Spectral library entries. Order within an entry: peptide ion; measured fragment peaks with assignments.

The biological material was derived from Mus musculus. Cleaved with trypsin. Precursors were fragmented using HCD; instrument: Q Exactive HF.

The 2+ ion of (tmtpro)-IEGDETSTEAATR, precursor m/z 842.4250
136.062 100
136.076 10
138.055 7
152.057 69
153.041 8
158.093 16 y1-NH3
173.150 7
175.119 63 y1
195.077 7
212.385 9
212.391 47
230.170 37
232.177 8
233.180 16
248.194 11
259.140 12 y2-NH3
301.454 16
305.214 56 whole tag
306.049 10
312.049 28
323.226 25
330.060 15
330.178 17 y3-NH3
336.130 15
348.257 8
388.288 11
390.304 52 a1
395.167 7
418.241 75 y4
418.299 59 b1
423.162 10
451.321 23
475.244 10
538.352 10
547.284 10 y5
547.342 24 b2
548.373 8
560.277 8
604.363 8 b3
622.231 8
648.333 7 y6
719.391 34 b4
735.364 16 y7
818.400 8 y8-H2O
836.411 36 y8
848.433 20 b5
921.425 11
947.442 12 y9-H2O
949.478 10 b6
965.454 69 y9
1137.502 41 y11
1248.530 7 y12-H2O
1266.542 24 y12
1454.667 11
1505.663 7
1506.674 11
1508.686 9
1509.685 13
1510.691 16
1511.694 31
1522.703 19
1523.701 52
1526.711 41
1528.718 60
How sure: 99%

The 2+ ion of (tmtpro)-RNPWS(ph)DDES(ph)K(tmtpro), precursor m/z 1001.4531
136.062 10
152.057 6
169.097 7
230.170 26
232.177 8
233.181 9
298.140 9
305.215 44 whole tag
322.241 7
342.130 18
388.288 30
403.299 8
413.167 7
418.310 8
419.294 32
444.290 10
445.321 9
451.320 29 y1
461.316 42 b1
478.343 6
520.342 17 y2-H3PO4
530.339 13
547.364 23 a2
558.332 20 b2-NH3
575.359 57 b2
631.374 19
649.385 36 y3-H3PO4
764.412 21 y4-H3PO4
830.497 16 a4
841.464 6 b4-NH3
858.491 13 b4
875.518 20
889.479 15
894.470 16
903.476 100
912.481 28
927.513 16 b5-H3PO4
944.538 9
948.460 11
1042.540 66 b6-H3PO4
1059.566 8
1060.550 21
1139.554 6
1157.567 65 b7-H3PO4
1175.578 24
1231.593 17
1286.610 9 b8-H3PO4
1303.633 8
1304.629 10
1355.632 11
1372.661 6
1373.644 15
1390.668 15
1627.789 9
1628.784 10
1632.807 8
1633.803 10
1644.806 18
1645.808 33
1648.817 18
1650.825 32
1662.818 6
1663.820 9
1668.837 7
How sure: 99%